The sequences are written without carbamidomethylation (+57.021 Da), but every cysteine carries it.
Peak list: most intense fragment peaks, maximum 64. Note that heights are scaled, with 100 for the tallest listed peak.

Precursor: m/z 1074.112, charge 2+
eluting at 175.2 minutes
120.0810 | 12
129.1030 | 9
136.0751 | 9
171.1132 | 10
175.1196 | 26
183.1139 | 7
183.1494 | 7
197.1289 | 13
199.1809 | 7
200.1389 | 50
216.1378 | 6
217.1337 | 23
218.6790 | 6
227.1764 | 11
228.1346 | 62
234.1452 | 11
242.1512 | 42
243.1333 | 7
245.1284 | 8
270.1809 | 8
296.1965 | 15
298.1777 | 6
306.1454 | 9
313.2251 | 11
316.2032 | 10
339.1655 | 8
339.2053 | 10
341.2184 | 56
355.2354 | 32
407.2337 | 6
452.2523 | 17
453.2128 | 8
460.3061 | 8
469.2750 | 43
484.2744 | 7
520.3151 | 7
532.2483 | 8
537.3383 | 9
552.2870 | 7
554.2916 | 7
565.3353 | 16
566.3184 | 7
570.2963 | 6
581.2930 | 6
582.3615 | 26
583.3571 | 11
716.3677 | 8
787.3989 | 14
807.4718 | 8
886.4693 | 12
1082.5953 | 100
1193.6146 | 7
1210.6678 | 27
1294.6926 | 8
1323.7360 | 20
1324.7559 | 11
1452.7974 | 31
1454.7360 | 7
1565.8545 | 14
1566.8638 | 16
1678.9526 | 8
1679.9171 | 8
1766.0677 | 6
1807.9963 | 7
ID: NLLQLIELQPVVAALNNER [0.99]
Modified residues: none
Molecular formula: C95H163N27O29
Cleavages seen: 13 of 18
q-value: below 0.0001
Protein: DNA mismatch repair protein MutL (mutL, B4F203)
Residues the ladder does not order: N1-L2, P10-V11, A14-L15, N16-E18
Fragment matches: internal VA 171.11 | y1 175.12 | internal PV 197.13 | internal LL-28 199.18 | a2 200.14 | internal LL 227.18 | b2 228.13 | internal LQ 242.15 | internal IE 243.13 | internal VVA 270.18 | internal PVV 296.20 | a3 313.23 | internal LQP 339.21 | b3 341.22 | internal LLQ 355.24 | b4-17 452.25 | b4 469.28 | y9-18^2 484.27 | y4 532.25 | b5-17 565.34 | b5 582.36 | y6 716.37 | y7 787.40 | b7-17 807.47 | y8 886.47 | y10 1082.60 | y11-17 1193.61 | y11 1210.67 | y12 1323.74 | y13 1452.80 | y14 1565.85 | y14+i 1566.86 | y15 1678.95

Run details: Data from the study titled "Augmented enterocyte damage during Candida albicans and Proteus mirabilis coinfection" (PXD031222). Organisms in this study: Candida albicans and Proteus mirabilis HI4320. Recorded for this sample: strain: HI4320; medium: KBM cell culture medium; treatment: none (unconditioned medium); time: 5 h. The protease here was trypsin. Spectra were acquired on Q Exactive HF.